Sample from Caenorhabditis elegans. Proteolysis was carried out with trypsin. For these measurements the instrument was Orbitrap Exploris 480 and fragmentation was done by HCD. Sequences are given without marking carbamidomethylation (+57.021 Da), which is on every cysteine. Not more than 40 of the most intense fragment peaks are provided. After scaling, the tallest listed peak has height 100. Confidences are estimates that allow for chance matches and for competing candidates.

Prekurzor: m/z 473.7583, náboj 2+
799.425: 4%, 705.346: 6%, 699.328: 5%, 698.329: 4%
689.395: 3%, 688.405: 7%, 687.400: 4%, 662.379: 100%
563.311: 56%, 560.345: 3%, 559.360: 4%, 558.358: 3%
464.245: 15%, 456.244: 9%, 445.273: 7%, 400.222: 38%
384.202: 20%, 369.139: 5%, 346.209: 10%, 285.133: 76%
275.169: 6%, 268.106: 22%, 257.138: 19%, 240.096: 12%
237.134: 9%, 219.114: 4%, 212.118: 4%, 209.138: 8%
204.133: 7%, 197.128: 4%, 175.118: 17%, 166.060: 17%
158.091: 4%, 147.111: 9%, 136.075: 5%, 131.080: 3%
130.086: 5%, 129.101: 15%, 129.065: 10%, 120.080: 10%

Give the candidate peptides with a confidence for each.
FHVVTSTR (prob. 0.99)

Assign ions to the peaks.
immonium F	120.08
y1-NH3	158.09
y1	175.12
int HV-CO	209.14
int HV	237.13
a2	257.14
b2	285.13
b3	384.20
y7++	400.22
y4	464.25
y5	563.31
y6	662.38

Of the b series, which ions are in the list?
b2 and b3.

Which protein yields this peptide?
Mitochondrial Ribosomal Protein, Small (mrps-22, Q9U3Q0), residues 233 to 240.

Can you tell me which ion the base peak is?
m/z: 662.379 | Ion: y6 | Description: the last 6 residues (VVTSTR), charge 1+